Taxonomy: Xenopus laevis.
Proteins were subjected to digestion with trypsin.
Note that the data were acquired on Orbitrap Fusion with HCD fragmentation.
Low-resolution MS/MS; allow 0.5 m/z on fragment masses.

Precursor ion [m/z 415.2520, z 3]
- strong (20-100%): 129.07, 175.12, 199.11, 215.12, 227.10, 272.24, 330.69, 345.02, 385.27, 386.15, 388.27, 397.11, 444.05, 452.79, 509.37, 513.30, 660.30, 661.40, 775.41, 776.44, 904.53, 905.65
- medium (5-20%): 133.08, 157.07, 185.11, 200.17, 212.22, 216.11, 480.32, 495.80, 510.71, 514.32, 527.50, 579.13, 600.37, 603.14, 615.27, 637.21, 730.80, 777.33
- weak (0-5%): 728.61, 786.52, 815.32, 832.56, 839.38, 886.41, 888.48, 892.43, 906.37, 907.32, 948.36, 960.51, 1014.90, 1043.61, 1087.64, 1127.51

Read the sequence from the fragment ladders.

Precursor record: m/z 415.2520 | charge 3+ | neutral mass 1242.734 Da.

Take water plus a proton (19.018) as the start and read the y series from the C-terminus:
y1 175.12: +156.10 = R
y2 272.24: +97.12 = P
y3 385.27: +113.03 = L/I
y4 513.30: +128.03 = K/Q
y5 660.30: +147.00 = F
y6 775.41: +115.11 = D
y7 904.53: +129.12 = E
From the last y ion to the whole peptide (MH+): 339.21 = an unread stretch

These steps get as far as {339.21}EDF(K/Q)LPR, leaving the gaps open. Mass does not tell L from I, so L stands for either.

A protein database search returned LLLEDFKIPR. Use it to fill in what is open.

Gap 339.21 -> LLL (339.252)
Peptide mass: 1242.734 Da (calculated).

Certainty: near certain
Assignments: 157.07 = y1-H2O; 175.12 = y1; 199.11 = a2; 227.10 = b2; 272.24 = y2; 330.69 = y5++; 385.27 = y3; 388.27 = y6++; 452.79 = y7++; 509.37 = y8++; 513.30 = y4; 514.32 = y4 isotope; 660.30 = y5; 775.41 = y6; 776.44 = y6 isotope; 886.41 = y7-H2O; 904.53 = y7